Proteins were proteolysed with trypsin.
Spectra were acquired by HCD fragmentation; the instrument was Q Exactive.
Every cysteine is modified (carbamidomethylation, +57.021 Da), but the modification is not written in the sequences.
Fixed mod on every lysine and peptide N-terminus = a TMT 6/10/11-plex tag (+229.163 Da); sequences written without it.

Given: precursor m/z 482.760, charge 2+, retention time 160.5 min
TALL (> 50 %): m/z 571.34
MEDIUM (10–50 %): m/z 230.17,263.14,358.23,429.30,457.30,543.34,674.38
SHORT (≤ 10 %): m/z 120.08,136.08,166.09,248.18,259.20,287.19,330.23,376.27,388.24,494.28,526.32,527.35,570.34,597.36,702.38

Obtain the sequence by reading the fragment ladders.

Precursor at m/z 482.760 and 2+, hence neutral mass 963.505 Da.

b series, N-terminal residue first, counted from a proton (1.007):
b1 287.19: +286.18 = G with the terminal +229.16
b2 358.23: +71.04 = A
b3 457.30: +99.07 = V
b4 571.34: +114.04 = N
b5 702.38: +131.04 = M
The whole peptide (MH+ - H2O) lies 244.12 above the last b ion, matching a gap, perhaps F + P, or L/I + M

Sequence with mass gaps: GAVNM[244.12].

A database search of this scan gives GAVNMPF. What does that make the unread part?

PF weighs 244.121, for the gap of 244.12.
Peptide mass: 963.505 Da (calculated).

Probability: 99%
Matched peaks: [(120.08, "immonium F"), (166.09, "y1"), (230.17, "whole tag"), (259.20, "a1"), (263.14, "y2"), (287.19, "b1"), (330.23, "a2"), (358.23, "b2"), (429.30, "a3"), (457.30, "b3"), (543.34, "a4"), (571.34, "b4"), (674.38, "a5"), (702.38, "b5")]